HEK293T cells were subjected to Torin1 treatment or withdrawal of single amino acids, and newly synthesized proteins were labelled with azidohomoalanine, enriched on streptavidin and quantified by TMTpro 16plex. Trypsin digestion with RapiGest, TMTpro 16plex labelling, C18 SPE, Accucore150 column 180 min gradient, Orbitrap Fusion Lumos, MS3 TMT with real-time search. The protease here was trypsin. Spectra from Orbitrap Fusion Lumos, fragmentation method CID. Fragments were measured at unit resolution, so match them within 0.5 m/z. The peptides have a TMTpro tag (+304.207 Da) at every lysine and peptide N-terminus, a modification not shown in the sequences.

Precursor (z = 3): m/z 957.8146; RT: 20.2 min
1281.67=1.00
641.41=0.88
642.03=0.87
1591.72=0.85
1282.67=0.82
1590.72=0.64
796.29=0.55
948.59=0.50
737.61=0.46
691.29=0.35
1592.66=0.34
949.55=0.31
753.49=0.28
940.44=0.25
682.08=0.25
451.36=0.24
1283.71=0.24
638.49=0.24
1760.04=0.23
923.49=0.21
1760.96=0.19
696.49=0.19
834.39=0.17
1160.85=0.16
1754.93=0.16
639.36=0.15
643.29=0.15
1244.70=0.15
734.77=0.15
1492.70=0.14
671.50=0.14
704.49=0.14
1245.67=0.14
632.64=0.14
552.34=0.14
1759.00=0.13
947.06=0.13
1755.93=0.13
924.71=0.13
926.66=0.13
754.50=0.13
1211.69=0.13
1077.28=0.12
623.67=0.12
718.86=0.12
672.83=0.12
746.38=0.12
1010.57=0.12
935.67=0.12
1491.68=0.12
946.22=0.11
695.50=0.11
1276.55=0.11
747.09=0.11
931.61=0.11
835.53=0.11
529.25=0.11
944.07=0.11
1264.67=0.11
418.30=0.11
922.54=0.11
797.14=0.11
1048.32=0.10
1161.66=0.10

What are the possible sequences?
1) LSAEENPDDSEVPSSSGINSTK, confident, 99%

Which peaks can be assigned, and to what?
1281.67 y10
641.41 y10(2+)
1282.67 y10 13C
1590.72 b12
796.29 b12(2+)
948.59 b6
737.61 b11-H2O(2+)
691.29 y11(2+)
949.55 b6 13C
753.49 y4
682.08 y11-H2O(2+) or b10(2+)
451.36 y1
638.49 b9(2+)
923.49 y6
834.39 b5
1160.85 b20(2+)
552.34 y2
754.50 y4 13C
746.38 b11(2+) or y12-H2O(2+)
1010.57 y7
1491.68 b11
931.61 b15(2+)
835.53 b5 13C
1264.67 y10-NH3
418.30 b1
922.54 b15-H2O(2+)